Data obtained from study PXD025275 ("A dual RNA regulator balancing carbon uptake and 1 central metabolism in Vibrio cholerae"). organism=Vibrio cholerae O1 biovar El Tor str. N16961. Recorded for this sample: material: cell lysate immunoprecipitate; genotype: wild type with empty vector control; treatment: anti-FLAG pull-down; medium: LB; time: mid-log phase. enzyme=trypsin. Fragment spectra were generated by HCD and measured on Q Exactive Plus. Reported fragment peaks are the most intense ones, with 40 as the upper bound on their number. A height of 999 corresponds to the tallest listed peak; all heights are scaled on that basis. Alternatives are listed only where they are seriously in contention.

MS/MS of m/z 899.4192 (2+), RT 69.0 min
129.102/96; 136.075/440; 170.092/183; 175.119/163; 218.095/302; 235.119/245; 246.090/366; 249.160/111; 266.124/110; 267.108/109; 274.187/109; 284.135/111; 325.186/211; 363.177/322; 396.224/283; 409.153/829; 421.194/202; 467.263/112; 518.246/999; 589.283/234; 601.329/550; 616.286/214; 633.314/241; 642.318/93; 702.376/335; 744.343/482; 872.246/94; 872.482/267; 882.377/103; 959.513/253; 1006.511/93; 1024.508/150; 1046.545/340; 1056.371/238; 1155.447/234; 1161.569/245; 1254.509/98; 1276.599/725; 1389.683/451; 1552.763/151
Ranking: {"NMYIDDSSGLTPTEVR": "99%"}
Mods: none; Calculated monoisotopic mass: 1796.8251 Da; Share of listed intensity explained: 49%; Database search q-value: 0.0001; Source protein: Replicative DNA helicase (VC_0371, Q9KUY7); Protein positions: 306-321; Species: Vibrio cholerae; Residues whose order the peaks leave open: N1-M2, G9-L10, P12-E14
Peak identities:
Imm-Y	136.075
y1	175.119
a2	218.095
b2	246.090
y2	274.187
b3	409.153
y5	601.329
y6	702.376
y8	872.482
y9	959.513
y10	1046.545
y11	1161.569
y12	1276.599
y13	1389.683